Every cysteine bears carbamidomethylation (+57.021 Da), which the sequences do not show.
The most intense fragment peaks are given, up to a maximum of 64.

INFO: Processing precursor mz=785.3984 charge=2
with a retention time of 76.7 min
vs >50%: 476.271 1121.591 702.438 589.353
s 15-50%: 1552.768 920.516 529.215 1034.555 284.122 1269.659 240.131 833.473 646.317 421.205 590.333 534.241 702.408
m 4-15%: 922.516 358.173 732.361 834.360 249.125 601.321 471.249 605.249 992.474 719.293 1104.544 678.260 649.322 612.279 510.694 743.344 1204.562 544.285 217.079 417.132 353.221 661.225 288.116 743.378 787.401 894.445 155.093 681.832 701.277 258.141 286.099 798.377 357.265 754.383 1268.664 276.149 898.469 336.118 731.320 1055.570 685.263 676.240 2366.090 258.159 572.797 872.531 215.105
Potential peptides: {"ATEFSNSMLISIEK": "99%"}
Molecular formula: C68H112N16O24S; Theoretical neutral mass: 1568.7756 Da; Share of listed intensity explained: 42%; Backbone bonds with an ion: 8 of 13; From protein: Meiotically up-regulated gene 99 protein, mitochondrial (mug99, Q9P6M7); Protein positions: 284-297; Species: Schizosaccharomyces pombe; Neutral mass: 1568.782 Da
Peak identities:
y4	476.27
y10	1121.59
y6	702.44
y5	589.35
y8	920.52
y9	1034.56
b3-H2O	284.12
y7	833.47
b7-H2O	719.29
y10-NH3	1104.54
y2-H2O	258.14
y11	1268.66

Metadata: Taxon: Schizosaccharomyces pombe 927. Conditions of this sample: material: mitochondria; extract: anti-cMyc immunoprecipitate. The protein sample was treated with trypsin for digestion. Acquisition instrument: timsTOF Pro.